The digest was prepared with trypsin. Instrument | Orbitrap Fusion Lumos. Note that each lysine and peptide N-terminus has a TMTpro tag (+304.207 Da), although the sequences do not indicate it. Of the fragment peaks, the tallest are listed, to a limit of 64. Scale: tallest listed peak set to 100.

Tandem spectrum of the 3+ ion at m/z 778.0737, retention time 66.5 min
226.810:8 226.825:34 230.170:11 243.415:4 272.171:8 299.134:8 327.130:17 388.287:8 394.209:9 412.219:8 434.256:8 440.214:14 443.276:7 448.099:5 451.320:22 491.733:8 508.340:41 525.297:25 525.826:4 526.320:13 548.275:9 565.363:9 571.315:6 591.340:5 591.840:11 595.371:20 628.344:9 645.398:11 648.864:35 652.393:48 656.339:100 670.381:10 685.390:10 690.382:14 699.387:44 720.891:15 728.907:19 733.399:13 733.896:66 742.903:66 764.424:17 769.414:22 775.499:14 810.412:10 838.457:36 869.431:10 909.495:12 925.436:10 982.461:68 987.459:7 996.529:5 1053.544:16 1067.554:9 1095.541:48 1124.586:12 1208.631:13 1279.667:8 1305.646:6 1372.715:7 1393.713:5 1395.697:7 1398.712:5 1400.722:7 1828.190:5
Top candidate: GYMPGN[Deamidated]GLIAGSAGEGSGK
How sure: 99%
Modified residues: deamidation on N6 | Molecular formula: C88[13C]14H164N22[15N]4O33S | Error: -1.4 ppm | Intensity explained: 48% | Bond coverage: 15 of 18 | Species: Bdellovibrio bacteriovorus | Precursor neutral mass: 2331.199 Da | Residues the ladder does not order: G1-Y2, P4-G5, G14-E15
Fragment matches:
226.810 8 none
226.825 34 none
230.170 11 none
243.415 4 none
272.171 8 none
299.134 8 none
327.130 17 int. PGN[Deamidated]G
388.287 8 none
394.209 9 none
412.219 8 none
434.256 8 none
440.214 14 int. PGN[Deamidated]GL
443.276 7 none
448.099 5 none
451.320 22 y1
491.733 8 none
508.340 41 y2
525.297 25 b2
525.826 4 none
526.320 13 none
548.275 9 none
565.363 9 none
571.315 6 none
591.340 5 none
591.840 11 none
595.371 20 y3
628.344 9 a3
645.398 11 none
648.864 35 none
652.393 48 y4
656.339 100 b3
670.381 10 none
685.390 10 none
690.382 14 none
699.387 44 none
720.891 15 none
728.907 19 none
733.399 13 none
733.896 66 none
742.903 66 none
764.424 17 none
769.414 22 none
775.499 14 none
810.412 10 b5
838.457 36 y6
869.431 10 none
909.495 12 y7
925.436 10 b6
982.461 68 b7
987.459 7 none
996.529 5 y8
1053.544 16 y9
1067.554 9 a8
1095.541 48 b8
1124.586 12 y10
1208.631 13 b9
1279.667 8 b10
1305.646 6 none
1372.715 7 none
1393.713 5 none
1395.697 7 none
1398.712 5 none
1400.722 7 none
1828.190 5 none